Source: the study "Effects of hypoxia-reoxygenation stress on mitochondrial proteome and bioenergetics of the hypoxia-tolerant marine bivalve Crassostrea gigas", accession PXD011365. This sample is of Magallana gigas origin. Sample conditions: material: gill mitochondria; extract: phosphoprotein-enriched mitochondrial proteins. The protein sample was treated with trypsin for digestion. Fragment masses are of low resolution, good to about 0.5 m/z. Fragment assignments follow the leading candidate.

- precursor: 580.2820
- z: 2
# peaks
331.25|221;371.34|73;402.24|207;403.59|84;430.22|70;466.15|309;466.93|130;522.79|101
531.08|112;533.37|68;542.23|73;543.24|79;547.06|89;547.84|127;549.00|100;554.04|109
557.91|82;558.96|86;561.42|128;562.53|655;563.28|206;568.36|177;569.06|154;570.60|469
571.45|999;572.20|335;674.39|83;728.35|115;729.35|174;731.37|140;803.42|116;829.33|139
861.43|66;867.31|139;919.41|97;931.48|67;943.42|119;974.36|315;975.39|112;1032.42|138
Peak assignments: 331.25: y3 +PSK, 402.24: y4 +A, 531.08: y5 +E, 731.37: y7 +SL, 974.36: y10 +GGE, 829.33: b9, 571.45: prec-H2O²⁺, 975.39: y10 13C
Plausible peptides: {"GQGGESLEAPSK": "very strong, 99%"}
Intensity explained: 32%
Cleavages seen: 5 of 11
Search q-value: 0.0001
Neutral mass: 1158.549 Da
Residues the ladder does not order: G1-Q2, G3-E5, S6-L7, P10-K12